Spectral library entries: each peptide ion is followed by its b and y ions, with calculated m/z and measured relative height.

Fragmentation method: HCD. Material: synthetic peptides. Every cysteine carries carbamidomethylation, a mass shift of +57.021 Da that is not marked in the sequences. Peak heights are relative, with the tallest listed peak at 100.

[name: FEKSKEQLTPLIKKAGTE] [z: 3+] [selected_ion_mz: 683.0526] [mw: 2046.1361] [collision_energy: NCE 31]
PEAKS
148.0604 (17) "y1"
277.1183 (28) "b2"
373.7240 (6) "y7 2+"
405.2133 (4) "b3"
430.2660 (4) "y8 2+"
439.2243 (4) "b7 2+"
478.7924 (100) "y9 2+"
492.2453 (7) "b4"
495.7664 (9) "b8 2+"
505.2617 (19) "y5"
529.3162 (15) "y10 2+"
546.2902 (30) "b9 2+"
594.8166 (7) "b10 2+"
633.3566 (31) "y6"
649.8876 (2) "y12 2+"
651.3586 (6) "b11 2+"
714.4089 (9) "y13 2+"
746.4407 (28) "y7"
749.3828 (4) "b6"
778.4564 (6) "y14 2+"
821.9724 (17) "y15 2+"
859.5247 (9) "y8"
877.4414 (4) "b7"
886.0198 (19) "y16 2+"
950.5488 (4) "b17 2+"
956.5775 (72) "y9"
990.5255 (7) "b8"
1057.6252 (7) "y10"
1091.5731 (19) "b9"
//

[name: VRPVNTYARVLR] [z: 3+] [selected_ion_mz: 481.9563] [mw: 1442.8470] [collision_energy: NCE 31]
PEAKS
175.1190 (13) "y1"
256.1768 (12) "b2"
283.6741 (1) "b5 2+"
288.2030 (1) "y2"
334.1979 (2) "b6 2+"
387.2714 (4) "y3"
389.2401 (1) "y6 2+"
439.7640 (1) "y7 2+"
452.2980 (3) "b4"
496.7854 (6) "y8 2+"
529.2987 (5) "b9 2+"
546.3196 (4) "y9 2+"
566.3409 (8) "b5"
578.8329 (4) "b10 2+"
594.8460 (100) "y10 2+"
635.3749 (11) "b11 2+"
667.3886 (9) "b6"
//

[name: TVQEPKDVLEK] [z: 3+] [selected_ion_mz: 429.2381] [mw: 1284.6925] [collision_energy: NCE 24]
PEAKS
147.1128 (5) "y1"
201.1234 (18) "b2"
276.1554 (2) "y2"
329.1819 (2) "b3"
389.2395 (3) "y3"
414.7449 (18) "y7 2+"
458.2245 (1) "b4"
479.2662 (1) "y8 2+"
488.3079 (3) "y4"
543.2955 (100) "y9 2+"
592.8297 (39) "y10 2+"
603.3348 (3) "y5"
828.4825 (15) "y7"
957.5251 (2) "y8"
//

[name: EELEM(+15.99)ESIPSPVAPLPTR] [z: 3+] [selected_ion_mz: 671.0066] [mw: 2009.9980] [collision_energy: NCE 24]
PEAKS
259.0925 (6) "b2"
292.1818 (15) "y5 2+"
327.7003 (8) "y6 2+"
372.1765 (3) "b3"
373.2194 (8) "y3"
425.7609 (92) "y8 2+"
469.2769 (6) "y9 2+"
486.3035 (2) "y4"
517.8033 (100) "y10 2+"
574.3453 (4) "y11 2+"
583.3562 (81) "y5"
648.2545 (8) "b5"
654.3933 (34) "y6"
682.3826 (1) "y13 2+"
753.4617 (8) "y7"
777.2971 (9) "b6"
850.5145 (43) "y8"
864.3292 (19) "b7"
937.5466 (13) "y9"
977.4132 (30) "b8"
1034.5994 (47) "y10"
1161.4980 (5) "b10"
1428.6562 (1) "b13"
//

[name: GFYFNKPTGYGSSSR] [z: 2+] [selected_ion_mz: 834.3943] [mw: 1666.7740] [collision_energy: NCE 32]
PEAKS
175.1190 (4) "y1"
205.0972 (6) "b2"
262.1510 (1) "y2"
368.1605 (20) "b3"
456.2145 (2) "y9 2+"
493.2365 (5) "y5"
515.2289 (2) "b4"
520.2620 (3) "y10 2+"
577.2834 (2) "y11 2+"
650.8177 (3) "y12 2+"
656.2998 (3) "y6"
713.3213 (5) "y7"
732.3493 (3) "y13 2+"
814.3690 (7) "y8"
911.4218 (100) "y9"
1039.5167 (12) "y10"
1153.5596 (13) "y11"
1300.6281 (6) "y12"
//

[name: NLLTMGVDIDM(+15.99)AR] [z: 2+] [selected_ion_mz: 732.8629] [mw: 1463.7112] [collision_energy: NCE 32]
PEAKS
175.1190 (9) "y1"
228.1343 (100) "b2"
246.1561 (4) "y2"
341.2183 (57) "b3"
393.1915 (16) "y3"
442.2660 (16) "b4"
508.2184 (12) "y4"
512.2335 (2) "y9 2+"
562.7574 (1) "y10 2+"
573.3065 (1) "b5"
621.3025 (21) "y5"
630.3279 (2) "b6"
736.3294 (31) "y6"
835.3978 (12) "y7"
892.4193 (63) "y8"
1023.4598 (36) "y9"
1124.5074 (58) "y10"
1219.5697 (3) "b11"
1237.5916 (18) "y11"
//